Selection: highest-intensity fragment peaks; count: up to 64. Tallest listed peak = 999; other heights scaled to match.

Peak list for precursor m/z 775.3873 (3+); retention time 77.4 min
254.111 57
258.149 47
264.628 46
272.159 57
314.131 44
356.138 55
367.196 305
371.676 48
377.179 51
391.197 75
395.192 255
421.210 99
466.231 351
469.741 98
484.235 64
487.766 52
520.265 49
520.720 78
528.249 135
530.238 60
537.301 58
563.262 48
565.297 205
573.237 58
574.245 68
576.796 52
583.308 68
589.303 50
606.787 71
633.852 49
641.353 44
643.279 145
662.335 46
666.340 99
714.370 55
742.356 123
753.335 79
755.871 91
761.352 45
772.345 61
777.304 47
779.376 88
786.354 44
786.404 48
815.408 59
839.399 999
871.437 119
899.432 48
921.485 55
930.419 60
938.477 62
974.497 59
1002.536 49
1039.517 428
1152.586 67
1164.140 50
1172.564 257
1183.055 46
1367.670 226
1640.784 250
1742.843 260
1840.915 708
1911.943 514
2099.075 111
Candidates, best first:
  EPSVAVTMDELLTVPVDHESR: 0.99
Mass error: +1.5 ppm
From protein: AAA ATPase, central domain protein (Fjoh_3059, A5FFF0)
Species: Flavobacterium johnsoniae
Measured neutral mass: 2323.140 Da
Order taken from the database: E1-S3, E10-L11, E19-R21
Marked peaks:
y7: 839.399
y16: 1840.915
y17: 1911.943
y9: 1039.517
b5-H2O: 466.231
b11: 1172.564
b4-H2O: 395.192
y14: 1640.784
b6-H2O: 565.297
y5: 643.279
y4: 528.249
y6: 742.356
y15++: 871.437
b7-H2O: 666.340
y8++: 469.741
y3: 391.197
b6: 583.308
y10: 1152.586
b5: 484.235
y8: 938.477
b9: 930.419
b8: 815.408
internal-AVT: 272.159
y10++: 576.796
y9++: 520.265
y6++: 371.676
y4++: 264.628
b3: 314.131

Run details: The origin of the sample is Flavobacterium johnsoniae. The sample: medium: CYE medium. Proteins were digested with trypsin. The experiment used timsTOF Pro as its mass spectrometer.